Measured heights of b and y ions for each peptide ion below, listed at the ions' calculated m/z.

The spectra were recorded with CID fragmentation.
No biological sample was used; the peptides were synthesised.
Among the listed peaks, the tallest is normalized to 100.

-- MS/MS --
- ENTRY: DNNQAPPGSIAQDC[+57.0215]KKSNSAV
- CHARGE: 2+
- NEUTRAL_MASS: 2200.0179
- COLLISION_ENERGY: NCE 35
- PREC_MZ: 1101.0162
| n | MZ | Abundance | Ion |
| ----- | ----- | ----- | ----- |
| 1 | 472.179 | 3 | b4 |
| 2 | 543.216 | 10 | b5 |
| 3 | 605.325 | 6 | y6 |
| 4 | 704.348 | 1 | y13^2+ |
| 5 | 733.420 | 4 | y7 |
| 6 | 781.386 | 4 | y15^2+ |
| 7 | 798.857 | 2 | b15^2+ |
| 8 | 829.912 | 77 | y16^2+ |
| 9 | 862.905 | 2 | b16^2+ |
| 10 | 865.431 | 17 | y17^2+ |
| 11 | 881.375 | 6 | b9 |
| 12 | 893.451 | 23 | y8 |
| 13 | 906.421 | 3 | b17^2+ |
| 14 | 929.460 | 42 | y18^2+ |
| 15 | 963.442 | 9 | b18^2+ |
| 16 | 986.481 | 6 | y19^2+ |
| 17 | 994.459 | 6 | b10 |
| 18 | 1006.958 | 4 | b19^2+ |
| 19 | 1008.478 | 8 | y9 |
| 20 | 1042.477 | 27 | b20^2+ |
| 21 | 1043.503 | 100 | y20^2+ |
| 22 | 1065.496 | 4 | b11 |
| 23 | 1136.536 | 3 | y10 |
| 24 | 1193.555 | 3 | b12 |
| 25 | 1207.574 | 15 | y11 |
| 26 | 1308.582 | 3 | b13 |
| 27 | 1320.658 | 5 | y12 |
| 28 | 1407.690 | 4 | y13 |
| 29 | 1464.711 | 5 | y14 |
| 30 | 1561.764 | 7 | y15 |
| 31 | 1596.707 | 1 | b15 |
| 32 | 1658.817 | 58 | y16 |
| 33 | 1724.802 | 2 | b16 |
| 34 | 1729.854 | 4 | y17 |

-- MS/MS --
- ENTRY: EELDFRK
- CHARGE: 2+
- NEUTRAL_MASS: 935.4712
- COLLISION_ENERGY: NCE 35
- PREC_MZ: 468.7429
| n | MZ | Abundance | Ion |
| ----- | ----- | ----- | ----- |
| 1 | 259.092 | 22 | b2 |
| 2 | 339.700 | 33 | y5^2+ |
| 3 | 395.690 | 22 | b6^2+ |
| 4 | 404.222 | 33 | y6^2+ |
| 5 | 450.282 | 100 | y3 |
| 6 | 565.309 | 33 | y4 |
| 7 | 678.393 | 33 | y5 |
| 8 | 790.373 | 11 | b6 |

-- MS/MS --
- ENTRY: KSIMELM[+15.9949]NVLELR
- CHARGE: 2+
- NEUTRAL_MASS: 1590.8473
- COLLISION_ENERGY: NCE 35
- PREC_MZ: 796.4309
| n | MZ | Abundance | Ion |
| ----- | ----- | ----- | ----- |
| 1 | 288.203 | 78 | y2 |
| 2 | 329.218 | 11 | b3 |
| 3 | 417.246 | 44 | y3 |
| 4 | 530.330 | 67 | y4 |
| 5 | 531.770 | 33 | b9^2+ |
| 6 | 589.301 | 44 | b5 |
| 7 | 629.398 | 33 | y5 |
| 8 | 632.325 | 22 | y10^2+ |
| 9 | 652.833 | 22 | b11^2+ |
| 10 | 688.867 | 22 | y11^2+ |
| 11 | 702.385 | 67 | b6 |
| 12 | 709.375 | 22 | b12^2+ |
| 13 | 732.383 | 44 | y12^2+ |
| 14 | 743.441 | 100 | y6 |
| 15 | 849.421 | 22 | b7 |
| 16 | 890.476 | 89 | y7 |
| 17 | 963.464 | 22 | b8 |
| 18 | 1003.560 | 100 | y8 |
| 19 | 1062.532 | 22 | b9 |
| 20 | 1132.603 | 78 | y9 |
| 21 | 1175.616 | 44 | b10 |
| 22 | 1263.644 | 56 | y10 |
| 23 | 1304.659 | 56 | b11 |
| 24 | 1376.728 | 33 | y11 |
| 25 | 1417.743 | 33 | b12 |
| 26 | 1463.760 | 44 | y12 |

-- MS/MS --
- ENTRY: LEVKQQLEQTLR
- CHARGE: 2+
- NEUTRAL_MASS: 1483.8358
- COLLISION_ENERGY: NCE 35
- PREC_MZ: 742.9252
| n | MZ | Abundance | Ion |
| ----- | ----- | ----- | ----- |
| 1 | 243.134 | 8 | b2 |
| 2 | 288.203 | 2 | y2 |
| 3 | 342.202 | 4 | b3 |
| 4 | 389.251 | 7 | y3 |
| 5 | 470.297 | 3 | b4 |
| 6 | 508.280 | 1 | y8^2+ |
| 7 | 517.309 | 15 | y4 |
| 8 | 572.328 | 33 | y9^2+ |
| 9 | 598.356 | 12 | b5 |
| 10 | 599.327 | 2 | b10^2+ |
| 11 | 621.862 | 100 | y10^2+ |
| 12 | 646.352 | 20 | y5 |
| 13 | 686.383 | 4 | y11^2+ |
| 14 | 726.414 | 9 | b6 |
| 15 | 759.436 | 21 | y6 |
| 16 | 839.499 | 9 | b7 |
| 17 | 887.495 | 31 | y7 |
| 18 | 968.541 | 8 | b8 |
| 19 | 1015.553 | 70 | y8 |
| 20 | 1096.600 | 5 | b9 |
| 21 | 1143.648 | 11 | y9 |
| 22 | 1197.647 | 1 | b10 |
| 23 | 1242.716 | 4 | y10 |
| 24 | 1310.731 | 6 | b11 |

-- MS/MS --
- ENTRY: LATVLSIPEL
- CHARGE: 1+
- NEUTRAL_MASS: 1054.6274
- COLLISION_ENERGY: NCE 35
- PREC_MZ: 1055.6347
| n | MZ | Abundance | Ion |
| ----- | ----- | ----- | ----- |
| 1 | 358.197 | 6 | y3 |
| 2 | 385.245 | 3 | b4 |
| 3 | 471.281 | 3 | y4 |
| 4 | 498.329 | 11 | b5 |
| 5 | 585.361 | 17 | b6 |
| 6 | 671.397 | 3 | y6 |
| 7 | 698.445 | 100 | b7 |
| 8 | 924.540 | 6 | b9 |